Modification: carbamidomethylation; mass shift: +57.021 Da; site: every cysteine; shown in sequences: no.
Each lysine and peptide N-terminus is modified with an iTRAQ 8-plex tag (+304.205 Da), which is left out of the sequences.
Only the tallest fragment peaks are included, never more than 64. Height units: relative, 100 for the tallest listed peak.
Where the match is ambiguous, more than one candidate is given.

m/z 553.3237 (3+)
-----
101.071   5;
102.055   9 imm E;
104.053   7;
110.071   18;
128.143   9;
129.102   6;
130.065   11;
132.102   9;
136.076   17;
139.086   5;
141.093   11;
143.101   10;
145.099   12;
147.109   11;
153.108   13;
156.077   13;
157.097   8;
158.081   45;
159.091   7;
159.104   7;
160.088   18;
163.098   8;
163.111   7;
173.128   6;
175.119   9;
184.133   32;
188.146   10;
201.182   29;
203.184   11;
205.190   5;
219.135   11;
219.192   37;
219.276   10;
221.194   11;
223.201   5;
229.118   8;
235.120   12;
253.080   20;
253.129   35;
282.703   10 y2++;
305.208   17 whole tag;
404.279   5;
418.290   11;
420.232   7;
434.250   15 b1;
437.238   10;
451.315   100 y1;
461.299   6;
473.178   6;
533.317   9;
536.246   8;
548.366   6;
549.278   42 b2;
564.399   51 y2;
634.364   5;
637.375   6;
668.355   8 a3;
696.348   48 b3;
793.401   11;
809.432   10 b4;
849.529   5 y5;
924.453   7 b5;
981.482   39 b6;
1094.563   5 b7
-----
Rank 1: EDFIDGILK (prob. 99%)
Chemical formula: C62[13C]14H124N16[15N]2O22; Mass error: -3.3 ppm; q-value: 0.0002; From protein: Putative microtubule-actin cross-linking factor 1 isoform X7 (C7M84_001425, A0A423TTQ8); Observed mass: 1656.949 Da; Order taken from the database: none

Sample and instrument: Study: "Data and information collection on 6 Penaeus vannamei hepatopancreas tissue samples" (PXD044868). The sample under study is from Penaeus vannamei. Experimental condition: material: hepatopancreas; treatment: white spot syndrome virus infection; time: 12 h post infection. Peptides were produced with trypsin as the protease. The mass spectrometer was Q Exactive HF.